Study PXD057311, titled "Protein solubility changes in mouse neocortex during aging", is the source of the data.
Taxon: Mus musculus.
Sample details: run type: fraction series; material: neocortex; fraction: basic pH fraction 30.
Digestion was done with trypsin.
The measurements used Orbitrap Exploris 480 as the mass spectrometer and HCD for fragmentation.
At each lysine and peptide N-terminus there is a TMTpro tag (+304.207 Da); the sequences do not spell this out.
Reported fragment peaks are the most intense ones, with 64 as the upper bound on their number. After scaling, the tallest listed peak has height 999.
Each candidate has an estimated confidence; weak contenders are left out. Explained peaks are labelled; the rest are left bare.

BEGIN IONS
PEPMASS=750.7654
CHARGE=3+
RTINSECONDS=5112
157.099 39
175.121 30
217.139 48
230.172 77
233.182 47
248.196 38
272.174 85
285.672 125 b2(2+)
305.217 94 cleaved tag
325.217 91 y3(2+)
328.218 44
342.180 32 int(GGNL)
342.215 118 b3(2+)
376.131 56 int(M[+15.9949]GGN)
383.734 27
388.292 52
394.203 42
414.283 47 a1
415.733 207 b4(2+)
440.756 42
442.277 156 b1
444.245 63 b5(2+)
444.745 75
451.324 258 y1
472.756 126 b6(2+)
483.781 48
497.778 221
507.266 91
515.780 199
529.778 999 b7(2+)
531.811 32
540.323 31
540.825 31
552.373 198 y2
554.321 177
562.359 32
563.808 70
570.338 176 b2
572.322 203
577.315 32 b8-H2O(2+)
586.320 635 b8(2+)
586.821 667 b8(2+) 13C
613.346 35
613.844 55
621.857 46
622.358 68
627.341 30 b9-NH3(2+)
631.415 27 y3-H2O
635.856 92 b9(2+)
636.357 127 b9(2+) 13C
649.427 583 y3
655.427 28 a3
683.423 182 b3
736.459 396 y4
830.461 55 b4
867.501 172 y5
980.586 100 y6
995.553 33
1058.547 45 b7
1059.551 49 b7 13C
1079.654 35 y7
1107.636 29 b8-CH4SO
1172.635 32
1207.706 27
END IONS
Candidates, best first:
1) HQLM[+15.9949]GGNLVIMSPTK | very high, 99%
Intensity explained: 74%
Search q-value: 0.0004
Source protein: Contactin-2 (Cntn2, Q61330)
Taxon: Mus musculus
Observed mass: 2249.274 Da